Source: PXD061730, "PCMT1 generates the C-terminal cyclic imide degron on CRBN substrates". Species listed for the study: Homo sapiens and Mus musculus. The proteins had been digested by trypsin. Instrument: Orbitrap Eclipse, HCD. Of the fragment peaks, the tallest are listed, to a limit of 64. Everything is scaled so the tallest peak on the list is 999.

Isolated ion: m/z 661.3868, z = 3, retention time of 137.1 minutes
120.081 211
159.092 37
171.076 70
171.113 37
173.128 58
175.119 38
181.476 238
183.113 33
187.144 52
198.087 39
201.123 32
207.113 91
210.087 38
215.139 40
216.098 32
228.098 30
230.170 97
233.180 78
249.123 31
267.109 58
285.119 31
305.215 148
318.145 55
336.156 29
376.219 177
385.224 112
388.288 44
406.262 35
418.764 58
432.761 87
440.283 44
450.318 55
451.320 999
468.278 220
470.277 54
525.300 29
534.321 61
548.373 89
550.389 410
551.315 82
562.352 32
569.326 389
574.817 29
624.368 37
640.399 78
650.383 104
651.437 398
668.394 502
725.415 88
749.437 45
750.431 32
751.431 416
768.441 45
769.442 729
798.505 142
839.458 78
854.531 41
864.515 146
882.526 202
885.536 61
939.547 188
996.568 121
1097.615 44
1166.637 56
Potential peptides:
  [TMTpro]-YTVTLGGTSFTVK[TMTpro] (0.99)
Formula: C79[13C]14H150N16[15N]4O26 | Calculated mass: 1981.1381 Da | Explained intensity: 76% | Bonds covered: 12 of 12 | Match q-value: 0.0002 | Source protein: Protein FAM210A (Fam210a, Q8BGY7) | Location: 203-215 | Neutral mass: 1981.139 Da
Ions assigned:
451.320,y1
550.389,y2
651.437,y3
798.505,y4
885.536,y5
468.278,b1
569.326,b2
668.394,b3
769.442,b4
882.526,b5
939.547,b6
996.568,b7
1097.615,b8
551.315,b2-H2O
650.383,b3-H2O
751.431,b4-H2O
864.515,b5-H2O
1166.637,b9-H2O
440.283,a1
640.399,a3
854.531,a5
171.113,LG internal
173.128,TV-CO internal
183.113,TV-H2O internal
187.144,TL-CO internal
198.087,GGT-H2O internal
201.123,TV internal
215.139,TL internal
216.098,GGT internal
249.123,FT internal
318.145,TSF-H2O internal
336.156,TSF internal
120.081,imm(F)
305.215,tag ion